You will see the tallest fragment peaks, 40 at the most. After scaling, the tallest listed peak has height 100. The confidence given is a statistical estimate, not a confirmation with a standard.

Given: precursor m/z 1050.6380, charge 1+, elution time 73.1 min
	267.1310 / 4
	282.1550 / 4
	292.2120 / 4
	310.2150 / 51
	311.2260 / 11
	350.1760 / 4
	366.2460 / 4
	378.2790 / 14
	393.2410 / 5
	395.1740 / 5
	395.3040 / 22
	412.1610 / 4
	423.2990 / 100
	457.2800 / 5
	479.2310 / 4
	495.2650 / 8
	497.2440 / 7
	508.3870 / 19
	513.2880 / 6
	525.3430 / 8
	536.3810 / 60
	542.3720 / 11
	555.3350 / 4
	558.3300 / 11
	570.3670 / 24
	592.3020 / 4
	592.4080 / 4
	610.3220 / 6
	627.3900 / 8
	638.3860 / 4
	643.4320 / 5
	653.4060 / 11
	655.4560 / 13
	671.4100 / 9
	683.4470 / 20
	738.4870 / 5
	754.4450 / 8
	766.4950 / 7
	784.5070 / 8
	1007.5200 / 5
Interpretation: LPVIIFTTF, 99%
Molecular formula: C54H83N9O12; Calculated mass: 1049.6161 Da; Precursor mass error: +13.9 ppm; Share of listed intensity explained: 69%; Bond coverage: 5 of 8; Protein match: V-type proton ATPase subunit e 2 (ATP6V0E2, Q8NHE4); Taxon: Homo sapiens; Precursor neutral mass: 1049.631 Da
What each peak is: b4 at 423.2990 | b5 at 536.3810 | b3 at 310.2150 | int PVIIF at 570.3670 | a4 at 395.3040 | b6 at 683.4470 | a5 at 508.3870 | a6 at 655.4560 | int PVIIFT at 671.4100 | b7 at 784.5070 | b7-18 at 766.4950 | y4-18 at 497.2440 | y5-18 at 610.3220 | y3-18 at 350.1760 | y2 at 267.1310

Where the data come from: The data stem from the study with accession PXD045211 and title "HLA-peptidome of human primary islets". The sample material stems from Homo sapiens. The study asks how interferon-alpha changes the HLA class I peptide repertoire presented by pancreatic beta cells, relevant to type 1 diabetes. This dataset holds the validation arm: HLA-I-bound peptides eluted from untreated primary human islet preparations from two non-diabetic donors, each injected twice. The sample: material: pancreatic islets; clinical group: non-diabetic donor; treatment: none (untreated); extract: HLA class I-bound peptides (W6/32 immunoprecipitation). Proteolytic digestion was not part of the sample preparation. Note that the instrument was timsTOF SCP.